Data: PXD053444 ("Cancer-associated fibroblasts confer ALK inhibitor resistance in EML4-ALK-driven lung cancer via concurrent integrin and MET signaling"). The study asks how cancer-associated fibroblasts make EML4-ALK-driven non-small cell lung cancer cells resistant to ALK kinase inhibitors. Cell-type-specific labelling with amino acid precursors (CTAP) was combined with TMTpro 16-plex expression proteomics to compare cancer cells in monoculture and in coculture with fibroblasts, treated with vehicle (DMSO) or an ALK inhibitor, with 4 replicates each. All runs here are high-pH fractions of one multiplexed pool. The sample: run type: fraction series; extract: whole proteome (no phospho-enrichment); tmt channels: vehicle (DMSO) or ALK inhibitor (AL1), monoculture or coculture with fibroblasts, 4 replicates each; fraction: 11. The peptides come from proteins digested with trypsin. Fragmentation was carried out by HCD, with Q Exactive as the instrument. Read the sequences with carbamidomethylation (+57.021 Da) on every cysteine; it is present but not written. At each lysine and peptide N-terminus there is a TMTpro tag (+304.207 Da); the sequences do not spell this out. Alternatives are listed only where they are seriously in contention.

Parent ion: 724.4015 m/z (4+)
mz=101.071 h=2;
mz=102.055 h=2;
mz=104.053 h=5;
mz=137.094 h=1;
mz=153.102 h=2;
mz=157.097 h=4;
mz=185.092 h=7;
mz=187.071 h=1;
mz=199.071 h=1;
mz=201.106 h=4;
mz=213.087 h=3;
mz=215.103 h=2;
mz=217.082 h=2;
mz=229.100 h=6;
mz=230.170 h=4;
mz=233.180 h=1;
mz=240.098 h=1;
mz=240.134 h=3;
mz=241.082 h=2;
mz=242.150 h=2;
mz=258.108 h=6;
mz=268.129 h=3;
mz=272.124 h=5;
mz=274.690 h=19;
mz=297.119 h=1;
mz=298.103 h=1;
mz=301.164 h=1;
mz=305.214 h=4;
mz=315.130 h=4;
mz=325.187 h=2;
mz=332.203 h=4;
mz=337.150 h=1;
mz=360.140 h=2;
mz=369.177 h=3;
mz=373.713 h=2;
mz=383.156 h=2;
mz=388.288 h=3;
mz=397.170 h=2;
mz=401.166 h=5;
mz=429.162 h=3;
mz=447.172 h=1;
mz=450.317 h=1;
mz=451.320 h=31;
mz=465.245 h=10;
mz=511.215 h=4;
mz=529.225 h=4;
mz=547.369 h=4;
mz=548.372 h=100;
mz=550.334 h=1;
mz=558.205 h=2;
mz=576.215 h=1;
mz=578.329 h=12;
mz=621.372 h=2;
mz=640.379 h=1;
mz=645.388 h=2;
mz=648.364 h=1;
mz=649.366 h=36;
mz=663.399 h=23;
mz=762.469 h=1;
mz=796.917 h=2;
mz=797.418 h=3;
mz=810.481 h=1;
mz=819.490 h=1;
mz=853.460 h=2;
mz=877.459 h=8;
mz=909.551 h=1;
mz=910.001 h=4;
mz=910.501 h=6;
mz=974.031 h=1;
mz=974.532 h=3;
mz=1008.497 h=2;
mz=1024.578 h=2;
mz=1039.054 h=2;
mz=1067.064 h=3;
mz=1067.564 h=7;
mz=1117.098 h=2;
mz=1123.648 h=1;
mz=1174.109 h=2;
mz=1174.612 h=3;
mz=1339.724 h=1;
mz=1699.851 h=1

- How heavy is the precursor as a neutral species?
  2893.577 Da, the result of (m/z minus 1.00728) times 4.

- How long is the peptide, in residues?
  Number of residues: 20.

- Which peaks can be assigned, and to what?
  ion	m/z
y1 +K	451.320
y2 +P	548.372
y2^2	274.690
y3 +D	663.399
y3^2	332.203
y4 +V	762.469
y5 +G	819.490
b1 +C	465.245
b2 +L	578.329
b3 +A	649.366
b5 +PM	877.459
b6 +M	1008.497
b11^2	796.917
b12^2 +I	853.460
b13^2 +L	910.001
b14^2 +Q	974.031
b16^2 +EG	1067.064
b18^2 +VD	1174.109
y3-H2O	645.388
a2	550.334
a3	621.372
internal GV	157.097
internal DP-CO	185.092
internal EG	187.071
internal SE-H2O	199.071
internal PM-CO	201.106
internal DP	213.087
internal VD	215.103
internal SE	217.082
internal PM	229.100
internal QE-H2O	240.098
internal LQ	242.150
internal QE	258.108
internal GVD	272.124
internal QEG-H2O	297.119
internal QEG	315.130
internal PMM	360.140
internal GVDP	369.177
internal EGVD	401.166
internal PMMS	447.172
internal PMMSE	576.215
imm Q	101.071
imm E	102.055
imm M	104.053
intact tag	305.214
b11^2+i	797.418
b13^2+i	910.501
b14^2+i	974.532
b16^2+i	1067.564
b18^2+i	1174.612

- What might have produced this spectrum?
    CLAPMMSEVIRILQEGVDPK, probability 99%